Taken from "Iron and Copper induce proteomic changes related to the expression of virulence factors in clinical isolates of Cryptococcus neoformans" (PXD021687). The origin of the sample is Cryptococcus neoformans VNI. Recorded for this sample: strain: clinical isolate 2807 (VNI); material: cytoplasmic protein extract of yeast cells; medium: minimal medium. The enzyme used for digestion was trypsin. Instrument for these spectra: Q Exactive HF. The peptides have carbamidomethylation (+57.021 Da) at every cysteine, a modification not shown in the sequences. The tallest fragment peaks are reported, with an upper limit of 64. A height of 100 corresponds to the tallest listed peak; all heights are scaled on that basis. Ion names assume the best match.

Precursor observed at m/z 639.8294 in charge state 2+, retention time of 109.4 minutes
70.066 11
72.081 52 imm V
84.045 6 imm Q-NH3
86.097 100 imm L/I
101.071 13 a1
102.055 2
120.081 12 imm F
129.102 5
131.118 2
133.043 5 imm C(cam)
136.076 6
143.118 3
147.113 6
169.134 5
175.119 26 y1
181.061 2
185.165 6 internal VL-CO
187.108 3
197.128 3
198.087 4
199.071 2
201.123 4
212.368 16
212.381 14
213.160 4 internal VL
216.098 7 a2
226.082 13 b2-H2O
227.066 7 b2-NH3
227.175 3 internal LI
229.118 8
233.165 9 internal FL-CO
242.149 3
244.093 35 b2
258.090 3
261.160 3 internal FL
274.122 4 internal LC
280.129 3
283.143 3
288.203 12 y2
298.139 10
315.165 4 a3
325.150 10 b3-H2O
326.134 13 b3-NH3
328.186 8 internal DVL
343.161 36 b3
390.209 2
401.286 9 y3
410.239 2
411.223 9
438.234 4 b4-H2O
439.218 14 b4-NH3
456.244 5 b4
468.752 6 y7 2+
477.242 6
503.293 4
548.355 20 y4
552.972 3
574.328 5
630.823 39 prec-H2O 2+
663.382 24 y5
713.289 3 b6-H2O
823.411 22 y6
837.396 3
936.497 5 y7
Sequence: QDVLCDFLIR
Match probability: 99%
Other possibilities: none
Chemical formula: C56H91N15O17S | Error: +0.3 ppm | Intensity explained: 78% | Backbone bonds with an ion: 8 of 9 | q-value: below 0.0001 | Protein match: ATP-citrate synthase (CNAG_04640, J9W0K1) | Protein positions: 194-203 | Measured neutral mass: 1277.644 Da | Order taken from the database: Q1-D2